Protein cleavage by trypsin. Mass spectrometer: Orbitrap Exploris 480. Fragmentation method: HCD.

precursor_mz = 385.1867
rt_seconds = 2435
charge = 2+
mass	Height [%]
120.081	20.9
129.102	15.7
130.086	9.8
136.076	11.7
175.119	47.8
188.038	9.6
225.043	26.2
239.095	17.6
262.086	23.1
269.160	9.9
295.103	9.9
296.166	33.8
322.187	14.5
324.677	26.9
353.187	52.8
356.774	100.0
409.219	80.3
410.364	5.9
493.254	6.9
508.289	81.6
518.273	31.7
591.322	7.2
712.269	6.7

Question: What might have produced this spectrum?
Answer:
- GGM[+15.9949]VSFR	secure, 99%

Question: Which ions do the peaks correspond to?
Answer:
immonium F: 120.081
y1: 175.119
b3: 262.086
y2: 322.187
prec-CH4SO++: 353.187
y3: 409.219
y4: 508.289
y5-CH4SO: 591.322